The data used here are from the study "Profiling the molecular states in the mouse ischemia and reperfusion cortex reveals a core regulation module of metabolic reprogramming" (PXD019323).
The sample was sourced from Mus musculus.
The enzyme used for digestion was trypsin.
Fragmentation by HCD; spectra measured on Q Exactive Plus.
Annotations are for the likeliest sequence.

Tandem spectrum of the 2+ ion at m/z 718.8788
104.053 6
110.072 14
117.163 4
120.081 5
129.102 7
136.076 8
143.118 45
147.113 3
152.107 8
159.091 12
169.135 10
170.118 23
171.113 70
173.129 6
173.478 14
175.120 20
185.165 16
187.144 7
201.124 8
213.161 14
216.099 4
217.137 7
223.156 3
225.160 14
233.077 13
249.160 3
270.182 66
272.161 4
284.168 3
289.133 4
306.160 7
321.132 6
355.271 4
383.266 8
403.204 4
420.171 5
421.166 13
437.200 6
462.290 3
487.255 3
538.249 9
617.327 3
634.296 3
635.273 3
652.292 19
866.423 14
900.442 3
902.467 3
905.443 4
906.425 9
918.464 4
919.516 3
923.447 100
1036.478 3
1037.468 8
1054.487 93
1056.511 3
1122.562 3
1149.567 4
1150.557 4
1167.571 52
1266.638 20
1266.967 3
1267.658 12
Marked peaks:
175.120  y1 +R
306.160  y2 +M
437.200  y3 +M
538.249  y4 +T
652.292  y5 +N
866.423  y6 +K(+86.04)
923.447  y7 +G
1054.487  y8 +M
1167.571  y9 +L
1266.638  y10 +V
171.113  b2 +AV
270.182  b3 +V
383.266  b4 +L
289.133  y2-NH3
420.171  y3-NH3
905.443  y7-H2O
906.425  y7-NH3
1036.478  y8-H2O
1037.468  y8-NH3
1149.567  y9-H2O
143.118  a2
355.271  a4
185.165  internal VL-CO
213.161  internal VL
216.099  internal NT
272.161  internal GK(+86.04)
403.204  internal MGK(+86.04)
487.255  internal GK(+86.04)NT
104.053  immonium M
Rank 1: AVVLMGK(+86.04)NTMMR 0.90
Elemental formula: C60H109N17O17S3
Calculated monoisotopic mass: 1435.7349 Da
Mass error: +5.6 ppm
Intensity explained: 72%
Bonds covered: 10 of 11
Taxon: Mus musculus
Stretches of unproven order: A1-V2